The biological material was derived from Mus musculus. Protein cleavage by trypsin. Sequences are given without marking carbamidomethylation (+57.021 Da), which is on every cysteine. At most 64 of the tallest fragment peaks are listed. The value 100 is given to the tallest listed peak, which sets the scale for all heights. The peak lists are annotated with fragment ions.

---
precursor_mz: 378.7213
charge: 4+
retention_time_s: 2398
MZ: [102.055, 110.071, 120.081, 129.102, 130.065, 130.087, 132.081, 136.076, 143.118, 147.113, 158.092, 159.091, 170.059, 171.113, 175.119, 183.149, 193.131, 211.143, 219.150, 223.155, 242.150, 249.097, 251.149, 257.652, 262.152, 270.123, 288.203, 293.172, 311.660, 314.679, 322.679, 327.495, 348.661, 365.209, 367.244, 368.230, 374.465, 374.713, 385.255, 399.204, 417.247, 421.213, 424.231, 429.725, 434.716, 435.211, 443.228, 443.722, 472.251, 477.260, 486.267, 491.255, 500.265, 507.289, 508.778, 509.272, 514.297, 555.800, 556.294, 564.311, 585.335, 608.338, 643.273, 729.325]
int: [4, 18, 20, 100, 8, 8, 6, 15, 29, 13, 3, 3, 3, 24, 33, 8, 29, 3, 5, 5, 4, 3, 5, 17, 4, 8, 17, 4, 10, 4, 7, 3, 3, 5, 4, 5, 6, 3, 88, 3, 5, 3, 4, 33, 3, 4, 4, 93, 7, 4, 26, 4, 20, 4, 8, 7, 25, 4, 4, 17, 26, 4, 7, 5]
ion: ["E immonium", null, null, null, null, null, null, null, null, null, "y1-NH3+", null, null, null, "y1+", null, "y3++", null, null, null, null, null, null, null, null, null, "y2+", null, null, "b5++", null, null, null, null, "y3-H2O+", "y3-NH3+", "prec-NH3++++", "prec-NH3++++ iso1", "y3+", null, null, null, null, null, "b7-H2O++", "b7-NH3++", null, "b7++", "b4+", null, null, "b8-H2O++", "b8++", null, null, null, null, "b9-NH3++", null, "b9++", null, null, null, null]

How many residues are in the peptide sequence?
12 residues long.

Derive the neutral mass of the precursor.
1510.856 Da, calculated as (m/z − 1.00728) × 4.

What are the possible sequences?
RTVDREELKPIR
Assignment confidence: 0.99